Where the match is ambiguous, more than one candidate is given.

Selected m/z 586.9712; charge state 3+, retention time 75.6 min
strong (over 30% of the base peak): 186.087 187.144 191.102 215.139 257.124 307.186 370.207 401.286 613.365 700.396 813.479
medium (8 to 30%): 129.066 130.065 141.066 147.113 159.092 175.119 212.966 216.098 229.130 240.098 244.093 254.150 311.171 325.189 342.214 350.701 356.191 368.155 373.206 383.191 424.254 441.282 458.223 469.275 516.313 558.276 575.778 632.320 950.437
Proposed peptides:
1) TLNEWSSQISPDLIR	secure
PTMs: none; Molecular formula: C77H123N21O26; Error: -1.7 ppm; From protein: Glutamate--cysteine ligase regulatory subunit (GCLM, Q2T9Y6); Protein positions: 50-64; Species: Bos taurus; Measured neutral mass: 1757.892 Da; Order not fixed by the main ion series: T1-L2, N3-E4, W5-Q8
Marked peaks:
159.092: imm(W)
175.119: y1
187.144: a2
215.139: b2
216.098: SQ internal
244.093: NE internal
307.186: y5++
311.171: b3-H2O
350.701: y6++
401.286: y3
458.223: b4
516.313: y4
613.365: y5
700.396: y6
813.479: y7
Probable co-eluting peptide: GGAALVLEGTLTA (2+, m/z 586.83): b3 186.087, y2 191.102, b4 257.124, b5 370.207, b6 469.275

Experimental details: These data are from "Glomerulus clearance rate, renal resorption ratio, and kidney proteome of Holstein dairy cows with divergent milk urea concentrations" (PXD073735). The sample comes from Bos taurus. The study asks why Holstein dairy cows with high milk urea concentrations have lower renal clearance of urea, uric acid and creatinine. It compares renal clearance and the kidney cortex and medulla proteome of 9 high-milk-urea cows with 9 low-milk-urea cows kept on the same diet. Recorded for this sample: strain: German Holstein; material: kidney cortex and medulla; medium: total mixed ration, 15% crude protein. Digestion was done with trypsin. Data were collected on Q Exactive HF.